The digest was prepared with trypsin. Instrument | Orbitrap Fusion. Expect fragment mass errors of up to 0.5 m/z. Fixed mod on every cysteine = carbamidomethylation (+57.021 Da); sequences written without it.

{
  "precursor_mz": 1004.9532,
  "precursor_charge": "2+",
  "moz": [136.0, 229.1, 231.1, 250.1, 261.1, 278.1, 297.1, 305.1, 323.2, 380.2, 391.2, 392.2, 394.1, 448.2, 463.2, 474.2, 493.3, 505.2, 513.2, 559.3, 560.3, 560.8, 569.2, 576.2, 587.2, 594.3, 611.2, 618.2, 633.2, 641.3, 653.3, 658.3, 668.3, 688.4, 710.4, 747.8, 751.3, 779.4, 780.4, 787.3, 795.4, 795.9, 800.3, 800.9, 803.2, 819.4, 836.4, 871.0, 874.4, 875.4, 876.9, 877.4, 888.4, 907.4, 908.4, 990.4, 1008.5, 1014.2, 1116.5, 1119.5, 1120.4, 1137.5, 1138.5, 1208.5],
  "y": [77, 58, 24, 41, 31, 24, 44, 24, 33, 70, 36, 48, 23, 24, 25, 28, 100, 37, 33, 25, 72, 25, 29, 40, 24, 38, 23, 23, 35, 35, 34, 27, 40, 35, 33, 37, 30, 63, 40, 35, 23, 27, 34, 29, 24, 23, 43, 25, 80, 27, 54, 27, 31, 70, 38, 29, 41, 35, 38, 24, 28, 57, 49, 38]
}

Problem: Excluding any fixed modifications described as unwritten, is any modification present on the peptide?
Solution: No, none.

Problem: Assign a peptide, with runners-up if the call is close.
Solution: ANHGITGQGATEANNYIDY - 99%

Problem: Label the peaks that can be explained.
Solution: immonium Y = 136.0, y2 = 297.1, b3-H2O = 305.1, b3 = 323.2, b4 = 380.2, b5 = 493.3, b12^2 = 569.2, b6-H2O = 576.2, b6 = 594.3, b8 = 779.4, b8 isotope = 780.4, b9-NH3 = 819.4, b9 = 836.4, b10 = 907.4, b10 isotope = 908.4, b11-H2O = 990.4, b11 = 1008.5, b12-H2O = 1119.5, b12-NH3 = 1120.4, b12 = 1137.5, b12 isotope = 1138.5, b13 = 1208.5